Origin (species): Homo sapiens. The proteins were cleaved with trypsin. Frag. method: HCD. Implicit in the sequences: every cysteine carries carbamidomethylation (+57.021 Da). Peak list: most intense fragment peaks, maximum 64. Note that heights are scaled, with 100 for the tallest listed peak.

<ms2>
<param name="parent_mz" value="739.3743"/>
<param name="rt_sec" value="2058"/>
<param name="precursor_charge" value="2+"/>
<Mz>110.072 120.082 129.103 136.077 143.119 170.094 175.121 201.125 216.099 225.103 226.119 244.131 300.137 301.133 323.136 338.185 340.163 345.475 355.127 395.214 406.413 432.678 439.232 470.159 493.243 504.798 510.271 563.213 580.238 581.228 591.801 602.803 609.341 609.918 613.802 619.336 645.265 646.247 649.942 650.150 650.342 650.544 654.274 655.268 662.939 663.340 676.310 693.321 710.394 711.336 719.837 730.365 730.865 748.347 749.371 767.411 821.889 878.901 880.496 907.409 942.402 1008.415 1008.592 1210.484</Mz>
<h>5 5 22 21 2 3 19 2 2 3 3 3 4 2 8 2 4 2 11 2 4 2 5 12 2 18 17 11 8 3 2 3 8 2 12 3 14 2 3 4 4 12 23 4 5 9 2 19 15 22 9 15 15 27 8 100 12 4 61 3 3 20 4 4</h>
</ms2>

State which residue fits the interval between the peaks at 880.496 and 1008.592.
The gap equals 128.096 and corresponds to lysine (K), which has a residue mass of 128.095.

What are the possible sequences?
{"(-17.03)-QENDKLGTVATYR": 0.99}

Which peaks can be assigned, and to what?
immonium Y 136.077
y1 175.121
internal TV 201.125
internal DK 244.131
y2 338.185
b3 355.127
y3 439.232
b4 470.159
y4-17 493.243
y9^2 504.798
y4 510.271
b5-18 580.238
b5-17 581.228
y5 609.341
y11^2 619.336
b6-18 693.321
y6 710.394
b6 711.336
precursor-18^2 730.365
precursor-17^2 730.865
y7 767.411
y8 880.496
y9 1008.592

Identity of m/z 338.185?
Peak at m/z 338.185, assigned y2: the last 2 residues (YR), charge 1+.

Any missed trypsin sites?
Uncut after K5; total 1.